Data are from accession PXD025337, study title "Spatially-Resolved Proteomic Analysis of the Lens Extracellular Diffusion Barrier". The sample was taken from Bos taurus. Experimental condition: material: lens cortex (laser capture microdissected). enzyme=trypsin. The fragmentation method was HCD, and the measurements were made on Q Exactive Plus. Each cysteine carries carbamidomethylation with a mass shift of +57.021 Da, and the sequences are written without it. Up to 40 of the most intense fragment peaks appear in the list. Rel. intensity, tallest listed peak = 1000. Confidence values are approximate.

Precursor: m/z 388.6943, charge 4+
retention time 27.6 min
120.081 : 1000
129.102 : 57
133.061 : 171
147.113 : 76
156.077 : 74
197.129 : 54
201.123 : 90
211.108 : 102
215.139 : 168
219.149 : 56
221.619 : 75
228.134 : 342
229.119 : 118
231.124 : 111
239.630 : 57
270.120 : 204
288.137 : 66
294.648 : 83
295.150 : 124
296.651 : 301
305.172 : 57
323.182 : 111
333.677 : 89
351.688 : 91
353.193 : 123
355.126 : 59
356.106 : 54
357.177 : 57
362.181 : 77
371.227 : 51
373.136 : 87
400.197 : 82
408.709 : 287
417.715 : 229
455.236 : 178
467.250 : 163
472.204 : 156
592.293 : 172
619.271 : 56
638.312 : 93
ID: VQEDFVEIHGKHN
Confidence: confident
Other possibilities: nothing close
Calculated monoisotopic mass: 1550.7478 Da
Cleavages seen: 10 of 12
Taxon: Bos taurus
Neutral mass: 1550.748 Da
Cleavage: one end was not made by the enzyme
Marked peaks:
| m/z | ion |
|---|---|
| 133.061 | y1 |
| 270.120 | y2 |
| 455.236 | y4 |
| 592.293 | y5 |
| 296.651 | y5^2 |
| 353.193 | y6^2 |
| 417.715 | y7^2 |
| 467.250 | y8^2 |
| 228.134 | b2 |
| 357.177 | b3 |
| 472.204 | b4 |
| 619.271 | b5 |
| 288.137 | y5-NH3^2 |
| 408.709 | y7-H2O^2 |
| 211.108 | b2-NH3 |
| 201.123 | int(VE-CO) |
| 229.119 | int(VE) |
| 323.182 | int(HGK) |
| 355.126 | int(QED-H2O) |
| 373.136 | int(QED) |
| 120.081 | immonium F |